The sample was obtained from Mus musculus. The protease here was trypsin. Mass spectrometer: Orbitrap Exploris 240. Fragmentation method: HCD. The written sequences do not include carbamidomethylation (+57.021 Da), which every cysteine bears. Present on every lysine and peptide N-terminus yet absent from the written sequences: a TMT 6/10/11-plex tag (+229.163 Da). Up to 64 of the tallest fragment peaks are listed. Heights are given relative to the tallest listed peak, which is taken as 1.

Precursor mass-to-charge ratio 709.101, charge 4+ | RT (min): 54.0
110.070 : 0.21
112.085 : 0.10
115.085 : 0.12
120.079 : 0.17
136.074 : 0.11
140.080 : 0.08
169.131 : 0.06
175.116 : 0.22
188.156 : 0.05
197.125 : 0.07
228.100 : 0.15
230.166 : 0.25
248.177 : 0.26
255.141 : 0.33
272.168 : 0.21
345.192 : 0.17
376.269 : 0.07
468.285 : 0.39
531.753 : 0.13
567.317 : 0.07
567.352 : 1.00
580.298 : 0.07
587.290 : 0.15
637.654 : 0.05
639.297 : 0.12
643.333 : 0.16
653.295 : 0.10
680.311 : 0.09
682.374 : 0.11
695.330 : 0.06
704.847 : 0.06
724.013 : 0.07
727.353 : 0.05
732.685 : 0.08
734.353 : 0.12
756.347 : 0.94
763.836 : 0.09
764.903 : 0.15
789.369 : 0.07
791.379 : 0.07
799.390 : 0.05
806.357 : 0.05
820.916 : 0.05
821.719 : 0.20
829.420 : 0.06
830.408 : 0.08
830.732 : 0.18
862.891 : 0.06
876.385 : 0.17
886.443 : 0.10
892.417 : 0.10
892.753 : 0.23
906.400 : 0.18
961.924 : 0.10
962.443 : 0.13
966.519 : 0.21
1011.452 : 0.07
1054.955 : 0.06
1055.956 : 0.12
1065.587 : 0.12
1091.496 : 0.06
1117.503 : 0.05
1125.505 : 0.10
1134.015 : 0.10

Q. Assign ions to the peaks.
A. 567.352 y5+; 756.347 b20+++; 468.285 y4+; 255.141 y2-NH3+; 230.166 intact tag; 175.116 y1+; 966.519 y10+; 272.168 y2+; 821.719 b22+++; 906.400 b7+; 120.079 imm. F; 345.192 b1+; 876.385 b14-NH3++; 643.333 y18+++; 587.290 b4+; 764.903 y15++; 531.753 b8++; 734.353 b5+; 1065.587 y11+; 682.374 y6+; 136.074 imm. Y; 886.443 y17++; 653.295 b10++; 1125.505 b20-NH3++; 112.085 imm. R-NH3; 1134.015 b20++; 680.311 b18+++; 830.408 y24+++; 791.379 b6+; 197.125 internal VP; 1011.452 b18-NH3++; 789.369 b21+++; 704.847 prec-NH3++++; 829.420 y16++; 169.131 internal VP-CO; 820.916 y16-NH3++

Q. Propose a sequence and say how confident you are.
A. DQGGFGDRNEYGSRVGGGIDVPVPR
Chance of being right: 99%